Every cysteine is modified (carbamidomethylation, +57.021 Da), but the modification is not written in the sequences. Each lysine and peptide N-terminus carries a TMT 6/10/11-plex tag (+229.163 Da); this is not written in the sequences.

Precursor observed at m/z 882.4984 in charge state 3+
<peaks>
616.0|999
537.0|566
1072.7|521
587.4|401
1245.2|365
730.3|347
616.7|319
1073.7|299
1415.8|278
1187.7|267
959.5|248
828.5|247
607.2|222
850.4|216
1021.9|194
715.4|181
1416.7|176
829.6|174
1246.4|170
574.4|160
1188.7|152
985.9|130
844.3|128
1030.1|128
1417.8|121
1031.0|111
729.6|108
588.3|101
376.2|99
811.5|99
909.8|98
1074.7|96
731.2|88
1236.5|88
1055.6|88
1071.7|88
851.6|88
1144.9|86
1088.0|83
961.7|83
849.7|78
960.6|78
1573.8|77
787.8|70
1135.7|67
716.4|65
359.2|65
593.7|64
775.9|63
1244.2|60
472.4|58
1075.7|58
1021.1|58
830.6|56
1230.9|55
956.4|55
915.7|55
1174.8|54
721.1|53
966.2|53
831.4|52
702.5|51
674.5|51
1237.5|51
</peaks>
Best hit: EIDQLMIDLDGTPNKQK 99%
Elemental formula: C107[13C]12H200N25[15N]3O36S
Theoretical neutral mass: 2644.4714 Da
Mass error: +0.7 ppm
Share of listed intensity explained: 62%
Source protein: phosphopyruvate hydratase (PCAL00307_LOCUS10991, A0A7S4E7G4)
Position in protein: 121-137
Residues whose order the peaks leave open: I7-D8, L9-D10, G11-T12, P13-K15
Labelled peaks:
- 616.0: y7(2+)
- 537.0: y5(2+) or b7(2+)
- 1072.7: y5
- 587.4: b3
- 730.3: y9(2+)
- 1073.7: y5 13C
- 1415.8: b10
- 1187.7: b8
- 959.5: b6
- 828.5: b5
- 715.4: b4
- 1416.7: b10 13C
- 1188.7: b8 13C
- 844.3: y11(2+)
- 1030.1: y14(2+)
- 588.3: b3 13C
- 376.2: y1
- 811.5: b5-NH3
- 909.8: y12(2+)
- 1055.6: b7-NH3
- 1071.7: b15(2+)
- 1088.0: y15(2+)
- 960.6: b6 13C
- 1573.8: b12
- 716.4: b4 13C
- 359.2: b1
- 472.4: b2
- 1021.1: y14-H2O(2+)
- 1230.9: y7
- 721.1: y9-H2O(2+)
- 966.2: y13(2+)

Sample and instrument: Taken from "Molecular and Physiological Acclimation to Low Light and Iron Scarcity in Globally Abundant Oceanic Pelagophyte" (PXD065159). Sample origin: Pelagomonas calceolata. Experimental condition: strain: CCMP1756; material: cells; medium: Aquil synthetic seawater; mixed conditions: iron replete, deplete and resupply at high and low light, day and night, plus pooled reference; fraction: 9. Digestion protease: trypsin. The spectra come from LTQ Orbitrap Velos, and fragmentation was by CID. MS2 resolution: low (0.5 m/z tolerance).